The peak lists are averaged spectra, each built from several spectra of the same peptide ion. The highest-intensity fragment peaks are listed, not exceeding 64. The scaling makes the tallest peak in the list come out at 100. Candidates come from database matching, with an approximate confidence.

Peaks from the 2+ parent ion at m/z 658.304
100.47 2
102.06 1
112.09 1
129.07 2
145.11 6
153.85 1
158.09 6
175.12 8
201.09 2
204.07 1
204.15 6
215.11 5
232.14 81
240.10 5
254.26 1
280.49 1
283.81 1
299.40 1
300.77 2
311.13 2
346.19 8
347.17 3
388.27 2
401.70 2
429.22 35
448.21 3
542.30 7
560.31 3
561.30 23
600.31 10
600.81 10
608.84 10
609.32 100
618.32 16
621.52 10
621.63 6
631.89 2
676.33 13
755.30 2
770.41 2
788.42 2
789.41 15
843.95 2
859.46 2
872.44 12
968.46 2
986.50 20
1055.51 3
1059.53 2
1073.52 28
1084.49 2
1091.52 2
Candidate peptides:
1. [iTRAQ4plex]-SNT[Phospho]LDITDGR (probable, 95%)
PTMs: an iTRAQ 4-plex tag on the N-terminus and phosphorylation on T3
Cleavages seen: 8 of 9
Stretches of unproven order: D8-G9
Peak identities: 112.09 (immonium R-NH3), 145.11 (tag ion), 158.09 (y1-NH3), 175.12 (y1), 204.15 (a1), 215.11 (y2-NH3), 232.14 (b1), 346.19 (b2), 347.17 (y3), 429.22 (b3-H3PO4), 448.21 (y4), 542.30 (b4-H3PO4), 561.30 (y5), 609.32 (precursor-H3PO4^2+), 676.33 (y6), 755.30 (b5), 770.41 (b6-H3PO4), 789.41 (y7), 872.44 (y8-H3PO4), 986.50 (b8-H3PO4)

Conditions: The material is from Mus musculus. The fragments were produced by HCD.